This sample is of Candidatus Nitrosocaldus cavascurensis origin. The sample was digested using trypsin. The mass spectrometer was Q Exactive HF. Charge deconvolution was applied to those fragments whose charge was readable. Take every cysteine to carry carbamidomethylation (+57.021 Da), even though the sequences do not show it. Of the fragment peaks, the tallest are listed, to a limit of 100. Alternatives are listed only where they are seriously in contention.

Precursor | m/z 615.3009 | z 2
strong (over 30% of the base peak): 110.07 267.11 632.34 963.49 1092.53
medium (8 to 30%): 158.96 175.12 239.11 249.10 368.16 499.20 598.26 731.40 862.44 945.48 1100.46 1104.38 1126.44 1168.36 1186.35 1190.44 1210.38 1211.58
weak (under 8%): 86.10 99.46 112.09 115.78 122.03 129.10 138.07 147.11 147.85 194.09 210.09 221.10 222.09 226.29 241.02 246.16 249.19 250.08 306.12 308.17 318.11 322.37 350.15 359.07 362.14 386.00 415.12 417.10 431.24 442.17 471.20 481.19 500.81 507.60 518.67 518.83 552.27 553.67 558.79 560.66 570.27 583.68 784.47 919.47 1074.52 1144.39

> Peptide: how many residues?
Its length is 11 residues.

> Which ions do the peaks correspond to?
y1 175.12
y6 632.34
y7 731.40
y8 862.44
y9 963.49
y10 1092.53
b2 267.11
b3 368.16
b4 499.20
b5 598.26
y9-H2O 945.48
y10-H2O 1074.52
b2-H2O 249.10
b3-H2O 350.15
b4-H2O 481.19
a2 239.11
a4 471.20
a5 570.27
int ETM 362.14
imm(H) 110.07
imm(R-NH3) 112.09

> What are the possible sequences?
HETMVPSSSVR, 99%

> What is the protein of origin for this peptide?
Uncharacterized protein (NCAV_0976, A0A2K5AR74), residues 210 to 220.

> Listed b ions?
b2, b3, b4 and b5.